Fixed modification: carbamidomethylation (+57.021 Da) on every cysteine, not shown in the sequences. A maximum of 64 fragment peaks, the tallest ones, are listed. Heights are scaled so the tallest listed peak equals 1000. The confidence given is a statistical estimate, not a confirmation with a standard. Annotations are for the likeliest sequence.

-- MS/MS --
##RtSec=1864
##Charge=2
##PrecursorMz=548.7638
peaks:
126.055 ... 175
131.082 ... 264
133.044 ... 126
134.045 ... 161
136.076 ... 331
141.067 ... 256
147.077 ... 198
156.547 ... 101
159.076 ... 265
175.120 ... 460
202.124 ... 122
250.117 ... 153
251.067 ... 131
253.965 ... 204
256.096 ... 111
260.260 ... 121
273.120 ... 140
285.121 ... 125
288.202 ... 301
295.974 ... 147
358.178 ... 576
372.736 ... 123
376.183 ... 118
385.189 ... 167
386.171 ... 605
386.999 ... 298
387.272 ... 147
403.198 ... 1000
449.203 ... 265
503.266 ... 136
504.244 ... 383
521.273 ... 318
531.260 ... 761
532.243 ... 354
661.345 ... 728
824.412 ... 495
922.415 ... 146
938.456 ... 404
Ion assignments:
y1 +R: 175.120
y2 +I: 288.202
y3 +V: 387.272
y5 +NC: 661.345
y6 +Y: 824.412
y7 +N: 938.456
b2 +GT: 159.076
b3 +N: 273.120
b8: 922.415
b2-18: 141.067
b3-17: 256.096
a2: 131.082
imm. C(cam): 133.044
imm. Y: 136.076
Proposed peptides: {"GTNYNCVIR": 0.99}
Calculated mass: 1095.5131 Da
Explained intensity: 38%
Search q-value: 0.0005
Measured neutral mass: 1095.513 Da
Order taken from the database: G1-T2, N5-C6

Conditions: Organisms in this study: Lathyrus oleraceus and Aspergillus oryzae RIB40. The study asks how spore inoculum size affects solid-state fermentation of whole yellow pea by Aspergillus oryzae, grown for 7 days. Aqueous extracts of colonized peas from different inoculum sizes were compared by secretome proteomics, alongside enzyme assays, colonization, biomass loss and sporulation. Digestion: trypsin. MS instrument: Orbitrap Exploris 480.